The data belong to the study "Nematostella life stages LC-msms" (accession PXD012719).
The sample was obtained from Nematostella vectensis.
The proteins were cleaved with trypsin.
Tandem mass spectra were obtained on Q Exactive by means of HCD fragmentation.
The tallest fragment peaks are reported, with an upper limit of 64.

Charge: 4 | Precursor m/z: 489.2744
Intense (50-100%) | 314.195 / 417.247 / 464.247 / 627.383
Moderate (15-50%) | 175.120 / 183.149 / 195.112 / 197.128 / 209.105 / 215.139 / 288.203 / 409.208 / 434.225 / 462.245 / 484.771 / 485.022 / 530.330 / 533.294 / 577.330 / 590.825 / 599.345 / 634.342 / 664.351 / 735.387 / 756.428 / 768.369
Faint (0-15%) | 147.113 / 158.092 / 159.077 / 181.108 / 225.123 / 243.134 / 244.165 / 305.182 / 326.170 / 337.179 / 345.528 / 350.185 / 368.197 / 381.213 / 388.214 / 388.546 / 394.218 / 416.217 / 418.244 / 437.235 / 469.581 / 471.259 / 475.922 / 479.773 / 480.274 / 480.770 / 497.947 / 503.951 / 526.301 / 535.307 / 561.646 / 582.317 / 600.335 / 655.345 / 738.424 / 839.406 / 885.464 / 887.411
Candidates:
- GTLKRPSSNKEEPIEIR (99%)
Elemental formula: C83H144N26O28 | Calculated monoisotopic mass: 1953.0643 Da | Precursor mass error: +2.1 ppm | Explained intensity: 54% | Bond coverage: 10 of 16 | Observed mass: 1953.068 Da
Explained peaks: 175.120 y1, 288.203 y2, 417.247 y3, 530.330 y4, 627.383 y5, 314.195 y5++, 756.428 y6, 885.464 y7, 561.646 y14+++, 599.345 y15+++, 159.077 b2, 471.259 b9++, 535.307 b10++, 664.351 b12++, 158.092 y1-NH3, 738.424 y6-H2O, 434.225 y7-H2O++, 526.301 b10-H2O++, 590.825 b11-H2O++, 655.345 b12-H2O++, 244.165 a3, 484.771 p-H2O++++, 485.022 p-NH3++++, 197.128 internal-TL-H2O, 215.139 internal-TL, 225.123 internal-IE-H2O, 243.134 internal-IE